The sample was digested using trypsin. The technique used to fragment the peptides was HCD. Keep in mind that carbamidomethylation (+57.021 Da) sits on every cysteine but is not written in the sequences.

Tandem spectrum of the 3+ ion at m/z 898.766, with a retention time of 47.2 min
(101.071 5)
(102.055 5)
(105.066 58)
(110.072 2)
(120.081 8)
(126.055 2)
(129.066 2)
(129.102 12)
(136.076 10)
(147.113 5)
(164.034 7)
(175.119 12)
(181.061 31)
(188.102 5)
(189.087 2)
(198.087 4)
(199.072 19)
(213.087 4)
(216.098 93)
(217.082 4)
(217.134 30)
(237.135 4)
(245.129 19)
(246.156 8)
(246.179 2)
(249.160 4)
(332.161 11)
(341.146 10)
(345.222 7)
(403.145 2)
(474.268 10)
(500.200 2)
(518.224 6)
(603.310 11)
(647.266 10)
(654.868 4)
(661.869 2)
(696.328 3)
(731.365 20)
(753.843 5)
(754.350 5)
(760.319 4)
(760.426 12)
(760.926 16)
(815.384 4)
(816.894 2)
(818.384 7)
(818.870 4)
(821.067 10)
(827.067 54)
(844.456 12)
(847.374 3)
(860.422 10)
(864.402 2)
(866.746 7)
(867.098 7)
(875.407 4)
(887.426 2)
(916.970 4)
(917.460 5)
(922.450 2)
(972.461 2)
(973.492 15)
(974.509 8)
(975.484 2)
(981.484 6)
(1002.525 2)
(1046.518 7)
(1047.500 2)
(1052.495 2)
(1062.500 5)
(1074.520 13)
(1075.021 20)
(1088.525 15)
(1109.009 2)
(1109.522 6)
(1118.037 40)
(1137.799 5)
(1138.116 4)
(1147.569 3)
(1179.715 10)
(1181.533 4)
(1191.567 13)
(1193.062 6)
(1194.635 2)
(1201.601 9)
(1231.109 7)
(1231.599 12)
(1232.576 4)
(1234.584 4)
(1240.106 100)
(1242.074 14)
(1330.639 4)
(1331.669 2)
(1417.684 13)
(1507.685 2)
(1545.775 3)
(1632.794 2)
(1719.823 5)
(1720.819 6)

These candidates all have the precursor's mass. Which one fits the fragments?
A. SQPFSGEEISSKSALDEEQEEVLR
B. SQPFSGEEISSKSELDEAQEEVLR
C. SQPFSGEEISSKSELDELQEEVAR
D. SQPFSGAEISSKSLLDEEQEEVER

Candidate C, SQPFSGEEISSKSELDELQEEVAR.

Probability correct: 0.99
What each peak is: 101.071 is Q immonium; 102.055 is E immonium; 120.081 is F immonium; 175.119 is y1; 188.102 is a2; 189.087 is internal SE-CO; 198.087 is b2-H2O; 199.072 is b2-NH3; 216.098 is b2; 217.082 is internal SE; 217.134 is internal PF-CO; 245.129 is internal PF; 246.156 is y2; 332.161 is internal PFS; 345.222 is y3; 403.145 is internal SGEE; 474.268 is y4; 518.224 is internal PFSGE; 603.310 is y5; 647.266 is internal PFSGEE; 731.365 is y6; 816.894 is y14++; 827.067 is y22+++; 844.456 is y7; 860.422 is y15++; 916.970 is y16++; 973.492 is y8; 981.484 is y17++; 1074.520 is y19++; 1075.021 is y19++ 13C; 1088.525 is y9; 1109.009 is y20-H2O++; 1109.522 is y20-NH3++; 1118.037 is y20++; 1191.567 is y21++; 1201.601 is y10; 1231.109 is y22-H2O++; 1231.599 is y22-NH3++; 1240.106 is y22++; 1330.639 is y11; 1417.684 is y12; 1545.775 is y13; 1632.794 is y14; 1719.823 is y15; 1720.819 is y15 13C